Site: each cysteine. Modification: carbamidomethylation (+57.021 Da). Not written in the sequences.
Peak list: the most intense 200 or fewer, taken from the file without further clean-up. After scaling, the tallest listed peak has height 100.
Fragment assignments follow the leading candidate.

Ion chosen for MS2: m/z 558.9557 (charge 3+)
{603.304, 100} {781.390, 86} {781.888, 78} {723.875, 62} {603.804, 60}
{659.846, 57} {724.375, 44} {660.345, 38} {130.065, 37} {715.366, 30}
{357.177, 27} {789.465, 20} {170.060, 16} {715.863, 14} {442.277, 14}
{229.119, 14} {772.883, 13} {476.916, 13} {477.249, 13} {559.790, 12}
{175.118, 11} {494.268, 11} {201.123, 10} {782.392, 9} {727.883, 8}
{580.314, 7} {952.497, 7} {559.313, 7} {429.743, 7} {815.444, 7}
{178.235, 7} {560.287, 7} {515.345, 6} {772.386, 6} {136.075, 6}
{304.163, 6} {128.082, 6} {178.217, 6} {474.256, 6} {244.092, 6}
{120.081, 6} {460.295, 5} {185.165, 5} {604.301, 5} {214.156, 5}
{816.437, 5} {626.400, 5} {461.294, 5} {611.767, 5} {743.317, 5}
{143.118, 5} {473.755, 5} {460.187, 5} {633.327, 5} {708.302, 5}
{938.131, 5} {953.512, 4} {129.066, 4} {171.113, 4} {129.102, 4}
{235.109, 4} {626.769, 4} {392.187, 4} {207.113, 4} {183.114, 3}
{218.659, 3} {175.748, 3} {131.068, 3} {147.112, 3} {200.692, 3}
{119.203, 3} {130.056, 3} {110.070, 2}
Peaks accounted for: 175.118 [y1] | 515.345 [y4] | 429.743 [y7^2+] | 494.268 [y8^2+] | 603.304 [y10^2+] | 659.846 [y11^2+] | 723.875 [y12^2+] | 781.390 [y13^2+] | 229.119 [b2] | 357.177 [b3] | 715.366 [b12^2+] | 772.386 [y13-H2O^2+] | 772.883 [y13-NH3^2+] | 201.123 [a2] | 244.092 [internal-DQ] | 603.804 [y10^2+ isotope] | 604.301 [y10^2+ 2nd isotope] | 660.345 [y11^2+ isotope] | 715.863 [b12^2+ isotope] | 724.375 [y12^2+ isotope] | 781.888 [y13^2+ isotope] | 782.392 [y13^2+ 2nd isotope]
Top hit: IDQISMEEVDRLAR
P(correct): 0.99
Mods: none; Molecular formula: C69H119N21O25S; Monoisotopic mass: 1673.8407 Da; Explained intensity: 67%; Bond coverage: 9 of 13; Organism: Mus musculus; Precursor neutral mass: 1673.845 Da; Order taken from the database: S5-M6, E8-D10, R11-L12

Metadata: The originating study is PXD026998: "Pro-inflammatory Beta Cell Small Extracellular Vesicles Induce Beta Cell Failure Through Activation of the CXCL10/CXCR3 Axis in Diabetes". In terms of species, the sample is from Mus musculus. The protease here was trypsin. How were the spectra acquired? On Orbitrap Fusion Lumos, using HCD.